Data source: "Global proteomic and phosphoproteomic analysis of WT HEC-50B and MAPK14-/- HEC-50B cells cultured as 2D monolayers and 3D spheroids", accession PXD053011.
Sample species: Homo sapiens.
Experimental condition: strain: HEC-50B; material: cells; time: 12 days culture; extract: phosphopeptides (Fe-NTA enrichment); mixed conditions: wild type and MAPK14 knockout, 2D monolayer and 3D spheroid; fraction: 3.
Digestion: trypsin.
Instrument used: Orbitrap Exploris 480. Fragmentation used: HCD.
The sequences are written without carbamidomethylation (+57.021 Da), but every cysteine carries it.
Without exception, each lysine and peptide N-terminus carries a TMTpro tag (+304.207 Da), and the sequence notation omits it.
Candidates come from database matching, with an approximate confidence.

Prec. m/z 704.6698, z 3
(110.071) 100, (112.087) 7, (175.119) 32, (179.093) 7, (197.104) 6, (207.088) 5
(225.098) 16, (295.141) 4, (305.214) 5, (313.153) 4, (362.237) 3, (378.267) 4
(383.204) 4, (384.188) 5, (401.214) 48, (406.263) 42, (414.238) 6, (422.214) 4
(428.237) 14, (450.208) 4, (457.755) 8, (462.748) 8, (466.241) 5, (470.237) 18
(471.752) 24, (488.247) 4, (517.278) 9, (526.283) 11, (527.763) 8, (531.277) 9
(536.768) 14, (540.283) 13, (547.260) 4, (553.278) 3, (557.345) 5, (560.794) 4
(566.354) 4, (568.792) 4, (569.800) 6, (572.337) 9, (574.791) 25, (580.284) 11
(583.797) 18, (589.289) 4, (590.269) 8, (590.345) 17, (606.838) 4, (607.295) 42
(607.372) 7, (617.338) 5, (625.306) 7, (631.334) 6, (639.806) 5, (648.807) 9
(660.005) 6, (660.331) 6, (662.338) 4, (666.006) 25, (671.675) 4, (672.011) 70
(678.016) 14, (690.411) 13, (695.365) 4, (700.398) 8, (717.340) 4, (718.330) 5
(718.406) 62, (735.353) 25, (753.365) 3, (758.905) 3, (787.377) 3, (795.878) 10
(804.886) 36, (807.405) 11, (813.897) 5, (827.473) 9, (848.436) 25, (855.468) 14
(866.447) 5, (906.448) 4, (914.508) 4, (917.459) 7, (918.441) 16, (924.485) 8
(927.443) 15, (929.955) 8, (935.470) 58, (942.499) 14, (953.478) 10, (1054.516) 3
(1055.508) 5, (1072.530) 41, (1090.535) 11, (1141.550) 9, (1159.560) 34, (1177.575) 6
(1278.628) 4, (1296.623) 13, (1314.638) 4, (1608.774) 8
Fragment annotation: y1 = 175.119 | y3 = 401.214 | y4 = 488.247 | y5 = 625.306 | y6 = 753.365 | y7 = 866.447 | b1 = 406.263 | b3 = 590.345 | b4 = 718.406 | b5 = 855.468 | b5 2+ = 428.237 | b6 = 942.499 | b6 2+ = 471.752 | b7 2+ = 540.283 | y3-H2O = 383.204 | y3-NH3 = 384.188 | y4-H2O = 470.237 | y5-H2O = 607.295 | y6-H2O = 735.353 | y7-H2O = 848.436 | y8-H3PO4 = 935.470 | y9-H3PO4 = 1072.530 | y9-H3PO4 2+ = 536.768 | y10-H3PO4 = 1159.560 | y10-H3PO4 2+ = 580.284 | y11-H3PO4 = 1296.623 | y14-H3PO4 = 1608.774 | y14-H3PO4 2+ = 804.886 | b3-H2O = 572.337 | b4-H2O = 700.398 | b6-H2O = 924.485 | b6-H2O 2+ = 462.748 | b7-H2O 2+ = 531.277 | b8-H3PO4 2+ = 574.791 | b9-H3PO4 2+ = 631.334 | b10-H3PO4 2+ = 695.365 | b12-H3PO4 2+ = 807.405 | a1 = 378.267 | a4 = 690.411 | a5 = 827.473 | a6 = 914.508 | precursor-H3PO4 3+ = 672.011 | int HS-CO = 197.104 | int HS-H2O = 207.088 | int HS = 225.098 | int PSQ-H2O = 295.141 | int PSQ = 313.153 | int PSQH = 450.208 | int IQHS = 466.241 | imm H = 110.071 | imm R-NH3 = 112.087 | cleaved tag = 305.214
Match: TPSQHSHS[Phospho]IQHSPER
P(correct): 0.98
PTMs: phosphorylation on S8; Calculated monoisotopic mass: 2110.9870 Da; Cleavages seen: 12 of 14; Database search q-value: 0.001; Taxon: Homo sapiens; Residues the ladder does not order: P2-S3, P13-E14